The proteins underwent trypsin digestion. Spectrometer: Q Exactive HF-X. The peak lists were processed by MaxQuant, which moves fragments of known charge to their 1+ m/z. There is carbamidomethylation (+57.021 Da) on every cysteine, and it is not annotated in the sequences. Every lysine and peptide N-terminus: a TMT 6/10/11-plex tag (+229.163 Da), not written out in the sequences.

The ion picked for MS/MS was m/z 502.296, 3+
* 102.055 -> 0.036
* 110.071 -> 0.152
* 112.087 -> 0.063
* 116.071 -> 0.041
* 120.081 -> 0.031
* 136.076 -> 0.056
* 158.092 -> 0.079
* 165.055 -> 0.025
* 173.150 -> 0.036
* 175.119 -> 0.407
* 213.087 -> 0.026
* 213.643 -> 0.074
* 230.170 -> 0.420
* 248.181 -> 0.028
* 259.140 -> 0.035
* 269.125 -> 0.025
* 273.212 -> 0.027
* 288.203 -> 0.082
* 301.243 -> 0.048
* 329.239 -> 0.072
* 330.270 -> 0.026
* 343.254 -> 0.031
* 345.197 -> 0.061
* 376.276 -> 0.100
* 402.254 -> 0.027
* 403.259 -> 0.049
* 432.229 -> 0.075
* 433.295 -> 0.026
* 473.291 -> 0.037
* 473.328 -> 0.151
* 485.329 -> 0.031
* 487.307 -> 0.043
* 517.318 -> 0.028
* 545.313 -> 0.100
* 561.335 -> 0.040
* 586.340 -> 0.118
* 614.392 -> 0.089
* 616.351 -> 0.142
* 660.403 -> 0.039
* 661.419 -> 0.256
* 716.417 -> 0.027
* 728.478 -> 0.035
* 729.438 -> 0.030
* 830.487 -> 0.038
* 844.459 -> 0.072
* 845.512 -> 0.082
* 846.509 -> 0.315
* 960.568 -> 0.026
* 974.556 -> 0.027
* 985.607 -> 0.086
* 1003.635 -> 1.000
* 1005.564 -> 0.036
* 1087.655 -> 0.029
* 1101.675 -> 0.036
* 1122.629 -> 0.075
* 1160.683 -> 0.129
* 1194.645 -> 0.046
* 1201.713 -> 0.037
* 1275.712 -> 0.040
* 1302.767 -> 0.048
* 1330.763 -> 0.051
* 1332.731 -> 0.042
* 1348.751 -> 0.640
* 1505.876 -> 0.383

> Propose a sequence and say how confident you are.
DSLALDKER
Confidence: 99%

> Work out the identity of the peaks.
ion	m/z
tag ion	230.170
y1	175.119
y3	661.419
b4	616.351
y8	1160.683
b3	545.313
y1-NH3	158.092
b2	432.229
b6	844.459
imm R-NH3	112.087
b1	345.197
b8	1330.763
a8	1302.767
b7	1201.713
imm E	102.055
b5	729.438
a3	517.318
y6	960.568